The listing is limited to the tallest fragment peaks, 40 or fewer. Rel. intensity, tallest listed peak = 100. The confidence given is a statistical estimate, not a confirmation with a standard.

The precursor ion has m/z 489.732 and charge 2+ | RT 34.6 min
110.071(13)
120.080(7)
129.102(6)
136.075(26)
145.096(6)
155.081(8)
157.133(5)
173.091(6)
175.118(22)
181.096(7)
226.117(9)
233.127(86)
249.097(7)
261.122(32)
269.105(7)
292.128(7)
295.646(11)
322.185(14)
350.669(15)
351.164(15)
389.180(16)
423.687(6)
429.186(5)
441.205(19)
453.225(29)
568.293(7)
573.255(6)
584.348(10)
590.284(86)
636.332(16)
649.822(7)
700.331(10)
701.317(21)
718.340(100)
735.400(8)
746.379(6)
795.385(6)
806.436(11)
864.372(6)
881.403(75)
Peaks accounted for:
110.071 Imm-H
120.080 Imm-F
136.075 Imm-Y
175.118 y1
233.127 a2
261.122 b2
269.105 internal HM
292.128 internal YQ
295.646 y4^2
322.185 y2
351.164 y5-NH3^2
389.180 b3
429.186 internal YQH
441.205 y6^2
453.225 y3
573.255 y4-NH3
590.284 y4
701.317 y5-NH3
718.340 y5
864.372 y6-NH3
881.403 y6
Suggested sequence: PYQHMFR
Chance of being right: 0.99
Lower-ranked matches: nothing close
Elemental formula: C45H63N13O10S
Calculated monoisotopic mass: 977.4542 Da
Intensity explained: 80%
Bonds covered: 6 of 6
Order taken from the database: none

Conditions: Derived from Homo sapiens. The fragments were produced by HCD.